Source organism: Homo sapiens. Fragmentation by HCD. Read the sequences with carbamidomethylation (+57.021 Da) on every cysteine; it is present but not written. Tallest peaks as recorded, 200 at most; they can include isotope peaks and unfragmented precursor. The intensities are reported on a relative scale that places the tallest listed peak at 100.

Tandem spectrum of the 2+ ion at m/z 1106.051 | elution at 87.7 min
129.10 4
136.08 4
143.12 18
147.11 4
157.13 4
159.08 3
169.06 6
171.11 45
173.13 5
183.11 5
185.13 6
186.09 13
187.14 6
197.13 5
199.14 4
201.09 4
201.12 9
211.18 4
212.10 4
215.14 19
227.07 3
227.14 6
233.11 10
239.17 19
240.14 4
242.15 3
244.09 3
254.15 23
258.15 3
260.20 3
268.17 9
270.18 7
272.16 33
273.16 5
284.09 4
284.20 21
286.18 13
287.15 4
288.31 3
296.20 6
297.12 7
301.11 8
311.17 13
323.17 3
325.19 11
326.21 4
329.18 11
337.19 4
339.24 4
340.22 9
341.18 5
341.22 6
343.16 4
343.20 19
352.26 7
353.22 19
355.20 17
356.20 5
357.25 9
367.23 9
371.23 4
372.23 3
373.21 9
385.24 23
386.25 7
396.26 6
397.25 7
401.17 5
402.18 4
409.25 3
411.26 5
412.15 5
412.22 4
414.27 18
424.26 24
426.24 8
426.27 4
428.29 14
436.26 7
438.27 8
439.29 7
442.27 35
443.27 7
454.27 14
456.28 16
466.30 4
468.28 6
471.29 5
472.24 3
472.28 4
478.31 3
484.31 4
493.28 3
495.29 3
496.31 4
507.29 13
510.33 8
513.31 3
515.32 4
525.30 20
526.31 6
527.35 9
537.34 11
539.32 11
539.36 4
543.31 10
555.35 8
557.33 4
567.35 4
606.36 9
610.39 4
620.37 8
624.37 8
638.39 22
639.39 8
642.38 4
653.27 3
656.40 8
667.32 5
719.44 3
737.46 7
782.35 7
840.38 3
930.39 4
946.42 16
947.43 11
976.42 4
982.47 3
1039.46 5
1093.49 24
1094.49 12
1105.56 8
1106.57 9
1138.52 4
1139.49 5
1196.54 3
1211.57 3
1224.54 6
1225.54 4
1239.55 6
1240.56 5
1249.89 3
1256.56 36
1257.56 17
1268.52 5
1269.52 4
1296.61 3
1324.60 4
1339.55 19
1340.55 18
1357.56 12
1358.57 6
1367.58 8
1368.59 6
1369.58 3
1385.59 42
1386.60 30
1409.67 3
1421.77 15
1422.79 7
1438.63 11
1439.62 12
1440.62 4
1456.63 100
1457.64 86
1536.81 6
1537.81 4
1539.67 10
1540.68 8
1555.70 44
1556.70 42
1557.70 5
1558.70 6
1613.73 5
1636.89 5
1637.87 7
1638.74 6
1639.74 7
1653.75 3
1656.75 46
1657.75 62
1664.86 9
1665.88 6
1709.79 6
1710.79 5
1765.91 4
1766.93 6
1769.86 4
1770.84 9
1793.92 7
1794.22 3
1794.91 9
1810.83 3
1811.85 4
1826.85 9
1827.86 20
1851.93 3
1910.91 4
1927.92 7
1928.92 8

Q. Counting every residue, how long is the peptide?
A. 20 residues.

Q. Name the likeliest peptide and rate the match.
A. VALTGLTVAEYFRDQEGQDV (99%)

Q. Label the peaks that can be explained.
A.
m/z 233.11: y_2
m/z 946.42: y_8
m/z 1093.49: y_9
m/z 1256.56: y_10
m/z 1385.59: y_11
m/z 1456.63: y_12
m/z 1555.70: y_13
m/z 1656.75: y_14
m/z 1826.85: y_16
m/z 1927.92: y_17
m/z 171.11: b_2
m/z 284.20: b_3
m/z 385.24: b_4
m/z 442.27: b_5
m/z 555.35: b_6
m/z 656.40: b_7
m/z 1421.77: b_13
m/z 1536.81: b_14
m/z 1664.86: b_15
m/z 343.16: y_3-H2O
m/z 401.17: y_4-NH3
m/z 1367.58: y_11-H2O
m/z 1438.63: y_12-H2O
m/z 1439.62: y_12-NH3
m/z 1638.74: y_14-H2O
m/z 367.23: b_4-H2O
m/z 424.26: b_5-H2O
m/z 537.34: b_6-H2O
m/z 638.39: b_7-H2O
m/z 737.46: b_8-H2O
m/z 143.12: a_2
m/z 357.25: a_4
m/z 414.27: a_5
m/z 527.35: a_6
m/z 157.13: internal-AL-CO
m/z 159.08: internal-TG
m/z 173.13: internal-TV-CO
m/z 183.11: internal-TV-H2O
m/z 185.13: internal-AL
m/z 186.09: internal-GQ
m/z 187.14: internal-LT-CO
m/z 197.13: internal-LT-H2O
m/z 201.09: internal-AE
m/z 201.12: internal-TV
m/z 215.14: internal-LT
m/z 244.09: internal-DQ
m/z 254.15: internal-LTG-H2O
m/z 268.17: internal-ALT-H2O
m/z 272.16: internal-LTG
m/z 286.18: internal-ALT
m/z 301.11: internal-GQD
m/z 343.20: internal-ALTG
m/z 371.23: internal-GLTV
m/z 373.21: internal-TGLT
m/z 136.08: immonium Y
m/z 273.16: internal-LTG isotope
m/z 386.25: b_4 isotope
m/z 443.27: b_5 isotope
m/z 639.39: b_7-H2O isotope
m/z 947.43: y_8 isotope
m/z 1094.49: y_9 isotope
m/z 1257.56: y_10 isotope
m/z 1368.59: y_11-H2O isotope
m/z 1386.60: y_11 isotope
m/z 1422.79: b_13 isotope
m/z 1440.62: y_12-NH3 isotope
m/z 1457.64: y_12 isotope
m/z 1537.81: b_14 isotope
m/z 1556.70: y_13 isotope
m/z 1557.70: y_13 2nd isotope
m/z 1558.70: y_13 3rd isotope
m/z 1639.74: y_14-H2O isotope
m/z 1657.75: y_14 isotope
m/z 1665.88: b_15 isotope
m/z 1827.86: y_16 isotope
m/z 1928.92: y_17 isotope

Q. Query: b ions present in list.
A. b2, b3, b4, b5, b6, b7, b13, b14 and b15.

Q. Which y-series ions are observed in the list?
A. y2, y8, y9, y10, y11, y12, y13, y14, y16 and y17.

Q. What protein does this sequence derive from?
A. ATP synthase F(1) complex subunit beta, mitochondrial (ATP5F1B, P06576), residues 282 to 301.